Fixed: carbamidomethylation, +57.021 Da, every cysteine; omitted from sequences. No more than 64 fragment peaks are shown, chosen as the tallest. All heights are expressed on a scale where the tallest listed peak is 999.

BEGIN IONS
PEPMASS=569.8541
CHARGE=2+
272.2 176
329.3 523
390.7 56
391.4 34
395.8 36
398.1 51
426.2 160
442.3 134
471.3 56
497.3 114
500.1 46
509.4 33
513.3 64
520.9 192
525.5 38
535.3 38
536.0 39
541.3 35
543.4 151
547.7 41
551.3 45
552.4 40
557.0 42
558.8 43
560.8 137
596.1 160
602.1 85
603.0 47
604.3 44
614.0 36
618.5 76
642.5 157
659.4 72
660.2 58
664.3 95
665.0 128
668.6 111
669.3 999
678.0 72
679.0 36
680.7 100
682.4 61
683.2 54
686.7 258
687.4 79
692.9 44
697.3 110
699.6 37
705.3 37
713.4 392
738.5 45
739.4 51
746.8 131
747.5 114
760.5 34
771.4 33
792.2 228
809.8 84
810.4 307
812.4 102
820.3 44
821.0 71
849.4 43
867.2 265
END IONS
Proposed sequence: LAAAVAVTLGPR (99%)
Matched intensity: 35%
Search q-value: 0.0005
Residues the ladder does not order: L1-A4, P11-R12
Fragment ions:
y2	272.2
y3	329.3
b5	426.2
y4	442.3
b6	497.3
y5	543.4
precursor-H2O^2	560.8
y6	642.5
b8	697.3
y7	713.4
b9	810.4
y8	812.4
b10-H2O	849.4

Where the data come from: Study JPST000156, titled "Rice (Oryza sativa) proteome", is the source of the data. The sample was obtained from Oryza sativa. Conditions of this sample: material: undifferentiated cultured cells; extract: tryptic digest; fraction: IEF fraction 5. Proteolytic enzyme: trypsin. The spectra were recorded on LTQ Orbitrap. Fragments were measured at unit resolution, so match them within 0.5 m/z.